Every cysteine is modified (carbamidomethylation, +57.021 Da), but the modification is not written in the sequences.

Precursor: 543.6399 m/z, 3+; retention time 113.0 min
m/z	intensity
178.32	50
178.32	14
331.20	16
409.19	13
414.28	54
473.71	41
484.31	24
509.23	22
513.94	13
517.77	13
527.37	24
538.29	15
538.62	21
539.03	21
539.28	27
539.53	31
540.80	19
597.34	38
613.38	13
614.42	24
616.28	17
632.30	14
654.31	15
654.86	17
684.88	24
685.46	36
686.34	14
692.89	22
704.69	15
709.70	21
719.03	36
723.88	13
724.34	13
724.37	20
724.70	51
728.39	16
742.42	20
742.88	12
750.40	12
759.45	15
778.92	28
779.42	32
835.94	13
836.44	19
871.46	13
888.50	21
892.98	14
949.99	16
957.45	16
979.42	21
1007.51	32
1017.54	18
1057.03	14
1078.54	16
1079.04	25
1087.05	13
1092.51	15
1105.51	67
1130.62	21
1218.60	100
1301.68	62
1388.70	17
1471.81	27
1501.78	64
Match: LMEVIREELEVIR
Probability correct: 0.90
Precursor mass error: +0.7 ppm
Intensity explained: 13%
Backbone bonds with an ion: 7 of 12
Precursor neutral mass: 1627.898 Da
Order not fixed by the main ion series: E3-R6, E10-I12
Matched peaks:
178.32	50	?
178.32	14	?
331.20	16	?
409.19	13	?
414.28	54	?
473.71	41	?
484.31	24	?
509.23	22	?
513.94	13	?
517.77	13	?
527.37	24	?
538.29	15	?
538.62	21	?
539.03	21	?
539.28	27	?
539.53	31	?
540.80	19	?
597.34	38	?
613.38	13	z5
614.42	24	?
616.28	17	?
632.30	14	?
654.31	15	?
654.86	17	?
684.88	24	z11²⁺
685.46	36	?
686.34	14	?
692.89	22	y11²⁺
704.69	15	?
709.70	21	?
719.03	36	?
723.88	13	?
724.34	13	?
724.37	20	?
724.70	51	?
728.39	16	?
742.42	20	b6
742.88	12	?
750.40	12	z12²⁺
759.45	15	c6
778.92	28	?
779.42	32	?
835.94	13	?
836.44	19	?
871.46	13	b7
888.50	21	c7
892.98	14	?
949.99	16	?
957.45	16	?
979.42	21	?
1007.51	32	?
1017.54	18	c8
1057.03	14	?
1078.54	16	?
1079.04	25	?
1087.05	13	?
1092.51	15	?
1105.51	67	?
1130.62	21	c9
1218.60	100	?
1301.68	62	?
1388.70	17	?
1471.81	27	c12
1501.78	64	?

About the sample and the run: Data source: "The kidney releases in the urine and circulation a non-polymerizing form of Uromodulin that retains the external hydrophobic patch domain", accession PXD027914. The sample: organism: Homo sapiens; method: Orbitrap Fusion Lumos, trypsin digest, EThcD. The peptides result from digestion with trypsin. Spectra were acquired by EThcD fragmentation.